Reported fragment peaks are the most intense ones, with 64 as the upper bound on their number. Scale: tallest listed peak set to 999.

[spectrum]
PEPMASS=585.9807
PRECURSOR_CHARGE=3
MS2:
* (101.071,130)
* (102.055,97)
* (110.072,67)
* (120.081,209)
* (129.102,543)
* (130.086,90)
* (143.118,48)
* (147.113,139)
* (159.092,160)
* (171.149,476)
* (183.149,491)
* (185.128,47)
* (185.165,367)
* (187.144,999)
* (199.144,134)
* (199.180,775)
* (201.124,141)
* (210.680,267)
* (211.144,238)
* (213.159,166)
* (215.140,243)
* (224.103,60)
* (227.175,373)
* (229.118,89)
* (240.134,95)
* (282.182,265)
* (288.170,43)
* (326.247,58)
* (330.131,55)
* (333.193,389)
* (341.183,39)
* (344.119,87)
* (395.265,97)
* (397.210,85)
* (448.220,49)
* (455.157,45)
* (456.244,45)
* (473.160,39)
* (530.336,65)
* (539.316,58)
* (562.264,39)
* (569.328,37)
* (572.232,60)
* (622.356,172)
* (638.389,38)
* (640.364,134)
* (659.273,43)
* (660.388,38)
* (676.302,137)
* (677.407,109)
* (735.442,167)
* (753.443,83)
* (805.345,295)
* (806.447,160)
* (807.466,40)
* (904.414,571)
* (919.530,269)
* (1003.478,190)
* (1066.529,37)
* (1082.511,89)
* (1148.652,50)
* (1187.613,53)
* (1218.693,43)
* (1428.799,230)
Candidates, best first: {"TLGSPIALVVENNDWK": "99%"}
Modifications: none | Explained intensity: 48% | Backbone bonds with an ion: 12 of 15 | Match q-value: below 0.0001 | Precursor neutral mass: 1754.920 Da | Residues the ladder does not order: T1-L2, G3-P5
Labelled peaks:
* 102.055 = immonium E
* 129.102 = y1-H2O
* 130.086 = y1-NH3
* 147.113 = y1
* 159.092 = immonium W
* 187.144 = a2
* 215.140 = b2
* 282.182 = internal-PIA
* 333.193 = y2
* 341.183 = b4-H2O
* 344.119 = internal-NND
* 395.265 = internal-PIAL
* 448.220 = y3
* 456.244 = b5
* 473.160 = internal-ENND
* 562.264 = y4
* 569.328 = b6
* 622.356 = b7-H2O
* 640.364 = b7
* 659.273 = y5-NH3
* 676.302 = y5
* 735.442 = b8-H2O
* 753.443 = b8
* 805.345 = y6
* 904.414 = y7
* 1003.478 = y8
* 1187.613 = y10

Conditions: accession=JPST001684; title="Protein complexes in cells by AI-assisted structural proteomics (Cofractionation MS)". The sample derives from Bacillus subtilis subsp. subtilis str. 168. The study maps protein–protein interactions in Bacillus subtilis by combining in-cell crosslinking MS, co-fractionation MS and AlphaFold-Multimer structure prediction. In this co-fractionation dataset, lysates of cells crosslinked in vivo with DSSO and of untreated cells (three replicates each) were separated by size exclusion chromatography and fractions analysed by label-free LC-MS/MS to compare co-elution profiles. Sample details: strain: 168. The proteins underwent trypsin digestion. Analysis was carried out on Q Exactive.